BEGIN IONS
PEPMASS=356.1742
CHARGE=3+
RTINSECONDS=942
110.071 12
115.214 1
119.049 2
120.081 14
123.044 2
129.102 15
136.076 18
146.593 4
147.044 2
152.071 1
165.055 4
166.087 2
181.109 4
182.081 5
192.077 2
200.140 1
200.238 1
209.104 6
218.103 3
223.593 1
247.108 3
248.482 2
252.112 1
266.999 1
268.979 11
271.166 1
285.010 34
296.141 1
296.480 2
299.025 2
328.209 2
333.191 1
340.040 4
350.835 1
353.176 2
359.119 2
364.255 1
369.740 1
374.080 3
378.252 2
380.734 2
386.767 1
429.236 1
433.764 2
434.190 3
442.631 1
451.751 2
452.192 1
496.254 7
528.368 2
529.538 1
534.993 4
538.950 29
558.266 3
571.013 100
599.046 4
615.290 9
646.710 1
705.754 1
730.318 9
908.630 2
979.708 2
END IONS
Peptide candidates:
- KAHDGGRYY (0.99)
Modified residues: none; Theoretical neutral mass: 1065.4992 Da; Precursor mass error: +1.5 ppm; Cleavages seen: 5 of 8; Protein: Collagen alpha-1(I) chain (COL1A1, P02452); Location: 1208-1216; Measured neutral mass: 1065.501 Da
Peak labels: 110.07 imm H; 136.08 imm Y; 182.08 y1; 200.14 b2; 218.10 b4-NH3++; 353.18 b7-NH3++; 434.19 y7++; 558.27 y4; 615.29 y5; 730.32 y6

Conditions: The sample material stems from Homo sapiens. Conditions of this sample: material: primary tumor tissue (colon); clinical group: colorectal adenocarcinoma; extract: HLA class I peptides (W6/32 immunoprecipitation). Data were acquired on peptides that had not been treated with a protease. Data were collected on Orbitrap Ascend.